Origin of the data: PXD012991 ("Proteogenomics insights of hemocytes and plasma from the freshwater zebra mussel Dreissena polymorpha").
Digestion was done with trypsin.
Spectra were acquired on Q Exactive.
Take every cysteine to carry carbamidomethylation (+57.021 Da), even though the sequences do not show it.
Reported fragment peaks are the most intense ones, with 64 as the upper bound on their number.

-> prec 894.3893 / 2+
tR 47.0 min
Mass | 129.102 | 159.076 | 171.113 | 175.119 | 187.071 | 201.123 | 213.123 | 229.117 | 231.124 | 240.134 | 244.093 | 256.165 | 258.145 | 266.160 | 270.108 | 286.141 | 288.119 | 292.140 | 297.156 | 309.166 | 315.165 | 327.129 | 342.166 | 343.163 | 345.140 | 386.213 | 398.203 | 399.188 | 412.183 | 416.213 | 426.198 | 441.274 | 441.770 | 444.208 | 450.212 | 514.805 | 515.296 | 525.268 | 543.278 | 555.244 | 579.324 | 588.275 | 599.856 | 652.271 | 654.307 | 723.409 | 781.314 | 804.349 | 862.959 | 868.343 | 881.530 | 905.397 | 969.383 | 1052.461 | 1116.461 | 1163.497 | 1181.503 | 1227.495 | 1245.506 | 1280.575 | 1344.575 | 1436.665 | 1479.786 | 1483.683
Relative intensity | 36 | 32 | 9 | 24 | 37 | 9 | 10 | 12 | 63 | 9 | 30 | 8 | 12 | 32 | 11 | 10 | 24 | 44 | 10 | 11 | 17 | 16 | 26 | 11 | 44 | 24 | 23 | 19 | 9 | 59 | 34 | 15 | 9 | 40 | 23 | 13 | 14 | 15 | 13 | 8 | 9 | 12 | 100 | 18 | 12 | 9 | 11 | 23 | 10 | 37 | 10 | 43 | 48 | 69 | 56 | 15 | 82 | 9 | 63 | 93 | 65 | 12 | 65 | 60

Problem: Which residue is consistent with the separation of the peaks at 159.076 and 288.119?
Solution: Measured gap 129.043 versus residue mass 129.043: a match to glutamate (E).

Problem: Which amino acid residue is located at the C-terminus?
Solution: R, arginine.

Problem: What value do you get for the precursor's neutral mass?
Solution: Subtract 1.00728 from the m/z and multiply the result by 2: 1786.764 Da.

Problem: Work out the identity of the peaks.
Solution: y11-CH4SO+ = 1280.575; y10-CH4SO+ = 1181.503; y9-CH4SO+ = 1052.461; y11+ = 1344.575; y10+ = 1245.506; a5+ = 416.213; y9+ = 1116.461; y8+ = 969.383; b4+ = 345.140; y8-CH4SO+ = 905.397; b5+ = 444.208; y7+ = 868.343; b5-H2O+ = 426.198; b2+ = 159.076; internal-GEG = 244.093; y3-CH4SO+ = 386.213; y1+ = 175.119; b3+ = 288.119; y3+ = 450.212; y7-CH4SO+ = 804.349; y5+ = 652.271; b4-H2O+ = 327.129; b6-H2O+ = 525.268; b6+ = 543.278; y13-CH4SO+ = 1436.665; b7-H2O+ = 654.307; y5-CH4SO+ = 588.275; b3-H2O+ = 270.108; internal-GEGV = 343.163; y6+ = 781.314; internal-EGV = 286.141; y10-H2O+ = 1227.495; internal-GVV = 256.165

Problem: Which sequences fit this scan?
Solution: TGEGVVEFTSESDM(ox)QR
Confidence in the match: almost certain, 99%